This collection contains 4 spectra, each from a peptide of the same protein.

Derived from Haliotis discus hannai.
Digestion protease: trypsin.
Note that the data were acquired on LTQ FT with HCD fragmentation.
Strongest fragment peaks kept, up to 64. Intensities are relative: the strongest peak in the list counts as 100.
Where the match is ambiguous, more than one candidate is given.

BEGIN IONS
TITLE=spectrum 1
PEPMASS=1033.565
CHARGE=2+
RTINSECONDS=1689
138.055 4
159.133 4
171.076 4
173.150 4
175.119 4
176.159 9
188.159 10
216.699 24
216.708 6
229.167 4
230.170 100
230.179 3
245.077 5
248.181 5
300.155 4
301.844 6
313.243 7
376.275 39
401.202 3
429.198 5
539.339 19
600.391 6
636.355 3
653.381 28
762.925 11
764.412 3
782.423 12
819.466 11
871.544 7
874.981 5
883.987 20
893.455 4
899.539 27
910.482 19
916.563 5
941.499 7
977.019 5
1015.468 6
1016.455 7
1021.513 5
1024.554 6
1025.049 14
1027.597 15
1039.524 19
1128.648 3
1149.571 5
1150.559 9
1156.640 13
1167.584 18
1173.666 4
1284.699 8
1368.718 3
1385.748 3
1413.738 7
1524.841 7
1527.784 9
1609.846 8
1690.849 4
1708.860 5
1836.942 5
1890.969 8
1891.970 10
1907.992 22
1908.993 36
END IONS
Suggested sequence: LADELK(tmt)QEQENYK(tmt)
How sure: 99%
Alternative assignments: -
Labelled peaks: 376.275 y(1); 539.339 y(2); 653.381 y(3); 782.423 y(4); 910.482 y(5); 1039.524 y(6); 1167.584 y(7); 1524.841 y(8); 762.925 y(8)++; 819.466 y(9)++; 883.987 y(10)++; 941.499 y(11)++; 977.019 y(12)++; 300.155 b(3); 429.198 b(4); 899.539 b(6); 1027.597 b(7); 1156.640 b(8); 1284.699 b(9); 1413.738 b(10); 1527.784 b(11); 1690.849 b(12); 636.355 y(3)-NH3; 764.412 y(4)-H2O; 893.455 y(5)-NH3; 1021.513 y(6)-H2O; 1149.571 y(7)-H2O; 1150.559 y(7)-NH3; 874.981 y(10)-H2O++; 401.202 a(4); 871.544 a(6); 1128.648 a(8); 1385.748 a(10); 1024.554 precursor-H2O++; 1025.049 precursor-NH3++; 245.077 DE internal; 600.391 ELK(tmt) internal; 230.170 intact tag

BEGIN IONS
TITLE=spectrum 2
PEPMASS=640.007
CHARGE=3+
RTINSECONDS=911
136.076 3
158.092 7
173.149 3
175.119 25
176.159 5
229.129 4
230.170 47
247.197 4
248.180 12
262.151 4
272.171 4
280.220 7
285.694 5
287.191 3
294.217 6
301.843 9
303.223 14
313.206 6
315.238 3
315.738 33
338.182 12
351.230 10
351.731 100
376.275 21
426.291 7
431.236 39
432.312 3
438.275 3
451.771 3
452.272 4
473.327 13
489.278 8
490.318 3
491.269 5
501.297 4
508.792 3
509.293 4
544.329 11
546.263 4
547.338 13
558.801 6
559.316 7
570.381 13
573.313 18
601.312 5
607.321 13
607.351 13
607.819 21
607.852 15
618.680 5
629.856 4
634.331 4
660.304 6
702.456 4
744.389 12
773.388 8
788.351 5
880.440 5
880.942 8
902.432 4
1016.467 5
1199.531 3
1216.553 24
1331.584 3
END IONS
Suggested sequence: (tmt)-K(tmt)N(deam)AENELNDANAR
How sure: 99%
Alternative assignments: -
Labelled peaks: 175.119 y(1); 431.236 y(4); 546.263 y(5); 660.304 y(6); 773.388 y(7); 902.432 y(8); 1016.467 y(9); 1216.553 y(11); 1331.584 y(12); 294.217 b(1)++; 702.456 b(2); 351.731 b(2)++; 451.771 b(4)++; 508.792 b(5)++; 573.313 b(6)++; 629.856 b(7)++; 744.389 b(9)++; 158.092 y(1)-NH3; 229.129 y(2)-NH3; 1199.531 y(11)-NH3; 634.331 precursor-NH3+++; 230.170 intact tag; 509.293 b(5)++ isotope

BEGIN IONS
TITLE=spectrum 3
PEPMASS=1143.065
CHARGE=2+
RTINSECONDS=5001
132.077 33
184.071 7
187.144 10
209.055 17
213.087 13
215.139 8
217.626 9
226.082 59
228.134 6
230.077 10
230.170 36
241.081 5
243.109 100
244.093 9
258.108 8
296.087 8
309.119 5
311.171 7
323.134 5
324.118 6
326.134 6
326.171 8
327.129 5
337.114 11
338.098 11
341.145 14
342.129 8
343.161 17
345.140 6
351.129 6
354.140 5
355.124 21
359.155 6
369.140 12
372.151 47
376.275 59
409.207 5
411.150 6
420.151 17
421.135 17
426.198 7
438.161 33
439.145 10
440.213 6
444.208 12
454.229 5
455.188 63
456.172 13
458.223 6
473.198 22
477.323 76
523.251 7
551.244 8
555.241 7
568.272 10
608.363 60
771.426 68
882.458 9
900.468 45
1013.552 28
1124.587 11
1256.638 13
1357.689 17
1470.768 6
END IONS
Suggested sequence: NQETINDLTDQLEYMTK(tmt)
How sure: 99%
Alternative assignments: -
Labelled peaks: 376.275 y(1); 477.323 y(2); 608.363 y(3); 771.426 y(4); 900.468 y(5); 1013.552 y(6); 1256.638 y(8); 1357.689 y(9); 1470.768 y(10); 243.109 b(2); 372.151 b(3); 473.198 b(4); 882.458 y(5)-H2O; 1124.587 y(7)-NH3; 226.082 b(2)-NH3; 354.140 b(3)-H2O; 355.124 b(3)-NH3; 455.188 b(4)-H2O; 456.172 b(4)-NH3; 568.272 b(5)-H2O; 187.144 TI-CO internal; 215.139 TI internal; 228.134 IN internal; 230.077 ND internal; 244.093 DQ internal; 258.108 QE internal; 327.129 TDQ-H2O internal; 341.145 QET-H2O internal; 343.161 IND internal; 345.140 TDQ internal; 359.155 QET internal; 444.208 TIND internal; 458.223 ETIN internal; 230.170 intact tag

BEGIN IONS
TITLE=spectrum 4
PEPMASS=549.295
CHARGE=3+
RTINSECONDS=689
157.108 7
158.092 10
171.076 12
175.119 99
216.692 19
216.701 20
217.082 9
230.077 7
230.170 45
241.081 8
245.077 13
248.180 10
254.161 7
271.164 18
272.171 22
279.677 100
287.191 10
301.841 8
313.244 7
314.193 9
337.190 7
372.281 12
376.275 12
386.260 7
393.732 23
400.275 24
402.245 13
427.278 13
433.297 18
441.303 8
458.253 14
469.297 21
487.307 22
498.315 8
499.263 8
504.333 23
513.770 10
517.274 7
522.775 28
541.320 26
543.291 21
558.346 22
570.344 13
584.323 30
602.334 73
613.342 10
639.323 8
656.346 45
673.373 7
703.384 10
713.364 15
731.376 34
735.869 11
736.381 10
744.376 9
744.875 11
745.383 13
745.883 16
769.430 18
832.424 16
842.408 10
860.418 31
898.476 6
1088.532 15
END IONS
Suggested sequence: EK(tmt)DEEIDNIRR
How sure: 99%
Alternative assignments: -
Labelled peaks: 175.119 y(1); 558.346 y(4); 279.677 y(4)++; 673.373 y(5); 337.190 y(5)++; 393.732 y(6)++; 458.253 y(7)++; 522.775 y(8)++; 487.307 b(2); 602.334 b(3); 731.376 b(4); 860.418 b(5); 1088.532 b(7); 736.381 b(10)++; 157.108 y(1)-H2O; 158.092 y(1)-NH3; 314.193 y(2)-NH3; 427.278 y(3)-NH3; 541.320 y(4)-NH3; 271.164 y(4)-NH3++; 656.346 y(5)-NH3; 769.430 y(6)-NH3; 898.476 y(7)-NH3; 513.770 y(8)-H2O++; 469.297 b(2)-H2O; 584.323 b(3)-H2O; 713.364 b(4)-H2O; 842.408 b(5)-H2O; 703.384 a(4); 832.424 a(5); 543.291 precursor-H2O+++; 217.082 DE-CO internal; 230.077 DN internal; 245.077 DE internal; 499.263 DNIR internal; 230.170 intact tag

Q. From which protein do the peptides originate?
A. Paramyosin (A0A286QYA2).

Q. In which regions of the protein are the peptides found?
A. NQETINDLTDQLEYMTK (118-134), EKDEEIDNIRR (500-510), KNAENELNDANAR (623-635), LADELKQEQENYK (688-700).

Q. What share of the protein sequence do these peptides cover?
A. Of 860 residues, they cover 54 (6%).